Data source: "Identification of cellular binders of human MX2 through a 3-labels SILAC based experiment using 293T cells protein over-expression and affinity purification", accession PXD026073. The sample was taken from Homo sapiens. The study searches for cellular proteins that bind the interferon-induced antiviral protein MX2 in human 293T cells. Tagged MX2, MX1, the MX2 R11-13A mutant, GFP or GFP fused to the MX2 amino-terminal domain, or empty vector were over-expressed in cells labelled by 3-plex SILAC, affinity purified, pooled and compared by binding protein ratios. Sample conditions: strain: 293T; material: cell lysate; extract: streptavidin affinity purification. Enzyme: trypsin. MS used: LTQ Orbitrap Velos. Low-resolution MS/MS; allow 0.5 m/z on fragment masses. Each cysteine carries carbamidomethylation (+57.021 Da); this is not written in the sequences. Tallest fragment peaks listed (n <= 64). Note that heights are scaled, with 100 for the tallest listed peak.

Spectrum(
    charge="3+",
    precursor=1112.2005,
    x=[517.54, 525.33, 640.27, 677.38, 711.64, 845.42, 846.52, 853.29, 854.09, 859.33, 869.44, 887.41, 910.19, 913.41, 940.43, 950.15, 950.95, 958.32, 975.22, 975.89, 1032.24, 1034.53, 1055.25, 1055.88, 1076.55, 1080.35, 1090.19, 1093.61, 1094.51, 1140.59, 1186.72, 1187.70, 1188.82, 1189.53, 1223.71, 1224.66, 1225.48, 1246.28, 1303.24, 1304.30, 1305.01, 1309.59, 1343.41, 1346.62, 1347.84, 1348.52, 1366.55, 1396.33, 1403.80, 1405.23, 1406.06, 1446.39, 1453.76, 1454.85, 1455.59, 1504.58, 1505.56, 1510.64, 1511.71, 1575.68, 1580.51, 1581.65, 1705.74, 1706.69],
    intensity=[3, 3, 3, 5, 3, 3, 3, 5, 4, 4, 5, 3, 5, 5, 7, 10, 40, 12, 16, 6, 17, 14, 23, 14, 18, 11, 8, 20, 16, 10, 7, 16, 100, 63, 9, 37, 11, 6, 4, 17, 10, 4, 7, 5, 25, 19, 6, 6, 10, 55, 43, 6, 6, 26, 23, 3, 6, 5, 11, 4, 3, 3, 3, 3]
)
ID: ALGALVDSCAPGLCPDWESWDPQK[+4.0251]PVDNAR[+6.0201]
P(correct): 0.99
Formula: C138[13C]6H214[2H]4N40O47S2
Monoisotopic mass: 3333.5792 Da
Precursor mass error: +0.1 ppm
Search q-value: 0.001
Peak identities: b6 = 525.33 | b7 = 640.27 | y6 = 677.38 | a9 = 859.33 | b9 = 887.41 | b10-H2O = 940.43 | b10 = 958.32 | y16^2 = 975.22 | y9 = 1034.53 | y17^2 = 1055.88 | b20^2 = 1093.61 | y19^2 = 1140.59 | y20^2 = 1188.82 | y21^2 = 1224.66 | y22^2 = 1304.30 | y23^2 = 1347.84 | y24^2 = 1405.23 | y25^2 = 1454.85 | y26^2 = 1511.71 | y28^2 = 1575.68